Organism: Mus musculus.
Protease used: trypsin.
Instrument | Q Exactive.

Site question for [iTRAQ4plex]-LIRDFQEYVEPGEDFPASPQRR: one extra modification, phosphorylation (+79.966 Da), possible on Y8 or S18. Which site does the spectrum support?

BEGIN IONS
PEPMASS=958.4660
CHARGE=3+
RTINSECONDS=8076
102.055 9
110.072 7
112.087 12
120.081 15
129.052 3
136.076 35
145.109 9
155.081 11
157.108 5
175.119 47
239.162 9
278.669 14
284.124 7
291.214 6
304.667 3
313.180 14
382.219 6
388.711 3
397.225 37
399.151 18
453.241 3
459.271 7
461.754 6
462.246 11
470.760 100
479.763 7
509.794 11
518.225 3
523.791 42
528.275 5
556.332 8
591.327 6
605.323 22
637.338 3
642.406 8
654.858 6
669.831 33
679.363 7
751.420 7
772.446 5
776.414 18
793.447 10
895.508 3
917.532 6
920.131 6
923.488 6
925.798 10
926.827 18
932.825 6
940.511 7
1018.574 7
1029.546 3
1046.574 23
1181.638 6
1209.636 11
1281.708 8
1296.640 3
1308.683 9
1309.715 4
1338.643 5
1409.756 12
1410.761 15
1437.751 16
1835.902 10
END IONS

b8++ at 605.323, b8 at 1209.636 and b10 at 1437.751 will fit S18 but will not fit Y8. The modification is assigned to S18: [iTRAQ4plex]-LIRDFQEYVEPGEDFPAS[Phospho]PQRR.

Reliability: 0.99
What each peak is: imm(E) 102.06, imm(R-NH3) 112.09, imm(F) 120.08, imm(Y) 136.08, tag ion 145.11, PG internal 155.08, y1-H2O 157.11, y1 175.12, y4++ 278.67, EPG internal 284.12, y5-H3PO4++ 313.18, PQR internal 382.22, y7-H3PO4++ 397.23, PGED internal 399.15, y8-H3PO4++ 470.76, b7++ 523.79, y9-H3PO4++ 528.28, y4 556.33, b8++ 605.32, b4 642.41, b9++ 654.86, y12-H3PO4++ 669.83, b5-NH3 772.45, y7-H3PO4 793.45, b6 917.53, prec-H3PO4+++ 925.80, y8-H3PO4 940.51, a7 1018.57, b7-NH3 1029.55, b7 1046.57, a8 1181.64, b8 1209.64, y12-H3PO4 1338.64, a10 1409.76, a10 M+1 1410.76, b10 1437.75, b14 1835.90